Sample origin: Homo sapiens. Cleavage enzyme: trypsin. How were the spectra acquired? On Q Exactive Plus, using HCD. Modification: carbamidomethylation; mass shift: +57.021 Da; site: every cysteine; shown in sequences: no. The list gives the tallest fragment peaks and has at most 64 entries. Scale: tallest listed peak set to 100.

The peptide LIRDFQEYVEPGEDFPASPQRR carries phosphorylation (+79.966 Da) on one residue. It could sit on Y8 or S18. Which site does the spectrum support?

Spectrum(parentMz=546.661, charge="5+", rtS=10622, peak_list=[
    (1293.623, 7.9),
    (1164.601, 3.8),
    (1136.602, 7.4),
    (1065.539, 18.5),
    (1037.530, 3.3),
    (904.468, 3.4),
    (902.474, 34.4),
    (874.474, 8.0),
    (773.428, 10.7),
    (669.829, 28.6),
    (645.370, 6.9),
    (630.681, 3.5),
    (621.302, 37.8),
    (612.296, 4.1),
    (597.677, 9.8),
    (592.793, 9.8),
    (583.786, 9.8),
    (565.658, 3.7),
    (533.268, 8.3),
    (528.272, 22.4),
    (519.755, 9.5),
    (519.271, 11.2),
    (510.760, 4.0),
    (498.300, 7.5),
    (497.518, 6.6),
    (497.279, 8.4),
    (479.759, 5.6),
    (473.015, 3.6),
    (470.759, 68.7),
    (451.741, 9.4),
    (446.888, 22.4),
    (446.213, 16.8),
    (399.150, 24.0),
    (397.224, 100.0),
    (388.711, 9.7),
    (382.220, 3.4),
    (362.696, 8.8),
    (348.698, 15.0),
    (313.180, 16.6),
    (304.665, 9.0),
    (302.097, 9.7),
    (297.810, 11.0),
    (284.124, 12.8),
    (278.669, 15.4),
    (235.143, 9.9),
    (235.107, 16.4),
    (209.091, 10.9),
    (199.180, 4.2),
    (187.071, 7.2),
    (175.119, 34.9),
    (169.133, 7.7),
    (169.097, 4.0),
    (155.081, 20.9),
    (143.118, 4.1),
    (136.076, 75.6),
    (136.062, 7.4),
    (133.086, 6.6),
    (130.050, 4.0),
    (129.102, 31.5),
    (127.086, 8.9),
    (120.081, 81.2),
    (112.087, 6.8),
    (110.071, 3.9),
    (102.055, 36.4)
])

Modified at S18: LIRDFQEYVEPGEDFPAS[Phospho]PQRR. The modification must be on S18, not on Y8, to fit y7+++ at 297.810, y7++ at 446.213 and b8+ at 1065.539.

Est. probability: 0.99
Fragment annotation: 397.224 y7-H3PO4++, 120.081 F immonium, 136.076 Y immonium, 470.759 y8-H3PO4++, 621.302 y11-H3PO4++, 102.055 E immonium, 175.119 y1+, 902.474 b7+, 669.829 y12-H3PO4++, 399.150 int. PGED, 528.272 y9-H3PO4++, 155.081 int. PG, 1065.539 b8+, 446.213 y7++, 313.180 y5-H3PO4++, 278.669 y4++, 348.698 y6-H3PO4++, 284.124 int. EPG, 297.810 y7+++, 773.428 b6+, 592.793 y10-H3PO4++, 302.097 int. GED, 519.755 y8++, 451.741 b7++, 127.086 int. PG-CO, 533.268 b8++, 874.474 a7+, 1293.623 b10+, 498.300 b4+, 1136.602 a9+, 187.071 int. GE, 645.370 b5+, 112.087 R-NH3 immonium, 199.180 a2+, 169.097 int. PA, 1164.601 b9+, 382.220 int. PQR